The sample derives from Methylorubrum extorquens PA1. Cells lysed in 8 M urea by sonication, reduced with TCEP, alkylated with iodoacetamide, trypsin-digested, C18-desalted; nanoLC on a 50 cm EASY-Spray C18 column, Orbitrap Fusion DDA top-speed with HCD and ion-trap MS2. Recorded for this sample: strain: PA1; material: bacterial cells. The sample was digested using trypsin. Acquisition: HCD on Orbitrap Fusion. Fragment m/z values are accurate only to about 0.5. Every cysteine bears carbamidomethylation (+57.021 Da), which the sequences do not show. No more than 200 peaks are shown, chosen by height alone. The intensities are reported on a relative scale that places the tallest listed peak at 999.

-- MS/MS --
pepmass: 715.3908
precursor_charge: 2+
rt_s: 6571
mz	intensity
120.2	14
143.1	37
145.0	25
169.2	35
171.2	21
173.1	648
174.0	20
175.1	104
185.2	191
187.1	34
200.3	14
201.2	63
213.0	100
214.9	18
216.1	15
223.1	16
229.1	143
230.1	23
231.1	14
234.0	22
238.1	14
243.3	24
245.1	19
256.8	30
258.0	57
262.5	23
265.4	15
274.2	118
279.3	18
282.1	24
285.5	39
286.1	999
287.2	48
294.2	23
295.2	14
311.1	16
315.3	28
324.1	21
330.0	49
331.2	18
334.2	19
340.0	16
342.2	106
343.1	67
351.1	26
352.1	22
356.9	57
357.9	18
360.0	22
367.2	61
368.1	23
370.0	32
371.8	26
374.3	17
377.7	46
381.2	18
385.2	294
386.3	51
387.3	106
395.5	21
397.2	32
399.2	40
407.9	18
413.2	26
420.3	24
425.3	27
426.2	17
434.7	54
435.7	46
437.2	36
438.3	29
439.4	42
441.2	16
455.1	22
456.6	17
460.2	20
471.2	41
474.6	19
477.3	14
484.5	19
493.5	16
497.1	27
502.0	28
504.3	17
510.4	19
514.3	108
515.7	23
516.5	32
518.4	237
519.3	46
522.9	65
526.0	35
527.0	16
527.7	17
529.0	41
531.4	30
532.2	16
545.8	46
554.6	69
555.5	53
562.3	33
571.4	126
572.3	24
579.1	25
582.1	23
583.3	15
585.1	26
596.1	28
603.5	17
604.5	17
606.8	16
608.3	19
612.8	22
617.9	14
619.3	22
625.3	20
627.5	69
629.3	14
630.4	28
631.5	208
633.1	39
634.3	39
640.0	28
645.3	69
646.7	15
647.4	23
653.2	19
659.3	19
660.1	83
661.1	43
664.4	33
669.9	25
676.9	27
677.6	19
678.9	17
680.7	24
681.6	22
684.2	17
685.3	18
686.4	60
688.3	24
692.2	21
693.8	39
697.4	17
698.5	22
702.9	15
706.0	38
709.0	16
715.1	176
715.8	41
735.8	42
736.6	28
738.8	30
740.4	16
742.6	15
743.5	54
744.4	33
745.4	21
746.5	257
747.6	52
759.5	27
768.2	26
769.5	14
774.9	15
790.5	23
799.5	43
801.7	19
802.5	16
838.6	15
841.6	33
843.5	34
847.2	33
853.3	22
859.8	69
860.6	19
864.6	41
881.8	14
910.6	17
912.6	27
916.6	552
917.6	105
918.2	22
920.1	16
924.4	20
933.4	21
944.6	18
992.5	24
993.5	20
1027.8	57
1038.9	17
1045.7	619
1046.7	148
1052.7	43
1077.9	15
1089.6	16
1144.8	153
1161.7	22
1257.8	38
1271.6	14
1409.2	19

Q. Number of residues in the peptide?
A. 12 residues.

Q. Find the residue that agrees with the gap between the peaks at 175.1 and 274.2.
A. The peaks are 99.1 apart, matching valine (V) with residue mass 99.1.

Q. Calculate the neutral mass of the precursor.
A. (m/z − 1.00728) × 2 = 1428.767 Da.

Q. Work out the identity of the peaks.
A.
* 175.1 = y1+ +R
* 274.2 = y2+ +V
* 387.3 = y3+ +I
* 518.4 = y4+ +M
* 631.5 = y5+ +I
* 746.5 = y6+ +D
* 916.6 = y8+ +GL
* 1045.7 = y9+ +E
* 1144.8 = y10+ +V
* 1257.8 = y11+ +L
* 173.1 = b1+ +[+43.0058]-E
* 286.1 = b2+ +L
* 385.2 = b3+ +V
* 514.3 = b4+ +E
* 571.4 = b5+ +G
* 799.5 = b7+ +LD
* 912.6 = b8+ +I
* 841.6 = y7-H2O+
* 145.0 = a1+
* 386.3 = b3+ 13C
* 519.3 = y4+ 13C
* 572.3 = b5+ 13C
* 747.6 = y6+ 13C
* 917.6 = y8+ 13C
* 1046.7 = y9+ 13C

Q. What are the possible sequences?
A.
* [+43.0058]-ELVEGLDIMIVR, probability 90%

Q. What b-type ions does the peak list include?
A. b1, b2, b3, b4, b5, b7 and b8.